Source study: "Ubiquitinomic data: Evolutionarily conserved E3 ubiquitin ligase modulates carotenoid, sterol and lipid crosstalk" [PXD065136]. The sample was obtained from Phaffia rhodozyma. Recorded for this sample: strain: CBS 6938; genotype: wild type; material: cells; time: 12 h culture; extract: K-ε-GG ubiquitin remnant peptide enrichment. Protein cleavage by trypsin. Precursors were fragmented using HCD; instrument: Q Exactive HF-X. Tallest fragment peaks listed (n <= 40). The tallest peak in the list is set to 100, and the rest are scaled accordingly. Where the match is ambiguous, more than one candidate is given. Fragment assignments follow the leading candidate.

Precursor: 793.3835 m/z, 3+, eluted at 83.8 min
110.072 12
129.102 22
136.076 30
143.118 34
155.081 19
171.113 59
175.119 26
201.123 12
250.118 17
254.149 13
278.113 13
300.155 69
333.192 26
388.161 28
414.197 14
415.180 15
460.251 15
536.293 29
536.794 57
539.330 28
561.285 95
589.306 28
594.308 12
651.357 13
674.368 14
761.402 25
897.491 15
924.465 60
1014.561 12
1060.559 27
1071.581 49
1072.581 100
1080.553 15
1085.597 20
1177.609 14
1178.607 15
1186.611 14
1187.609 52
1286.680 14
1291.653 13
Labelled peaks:
129.102: y(1)-H2O
136.076: Y immonium
254.149: int(PGV)
333.192: y(2)
415.180: int(PMW)
561.285: y(4)
589.306: y(10)++
674.368: y(5)
761.402: y(6)
924.465: y(7)
1080.553: y(9)
1177.609: y(10)
1178.607: y(10) isotope
1291.653: y(12)
Suggested sequence: TEKDIENEQGGPGVYSLPMWK, probable, 90%
Modifications: none; Monoisotopic mass: 2377.1260 Da; Cleavages seen: 8 of 20; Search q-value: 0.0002; Species: Phaffia rhodozyma